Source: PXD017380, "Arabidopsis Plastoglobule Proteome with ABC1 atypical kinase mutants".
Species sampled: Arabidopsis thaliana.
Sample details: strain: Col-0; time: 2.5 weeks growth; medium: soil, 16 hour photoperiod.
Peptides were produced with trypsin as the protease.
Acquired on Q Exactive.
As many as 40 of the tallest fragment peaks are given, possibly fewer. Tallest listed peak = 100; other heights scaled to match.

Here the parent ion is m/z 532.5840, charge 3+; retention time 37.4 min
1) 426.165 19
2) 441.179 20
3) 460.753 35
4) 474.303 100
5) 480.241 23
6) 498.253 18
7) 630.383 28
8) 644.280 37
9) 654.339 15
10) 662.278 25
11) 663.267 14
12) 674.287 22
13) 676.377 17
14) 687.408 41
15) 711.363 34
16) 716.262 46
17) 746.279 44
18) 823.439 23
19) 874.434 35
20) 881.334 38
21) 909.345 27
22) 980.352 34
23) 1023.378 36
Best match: AWVYSDYGGVDVLK with an aluminium ion in place of three protons (+23.958 Da) (unlocalised)
Confidence: possible, 40%
Annotation: 474.303 y4; 630.383 y6; 687.408 y7; 746.279 b6; 909.345 b7; 1023.378 b9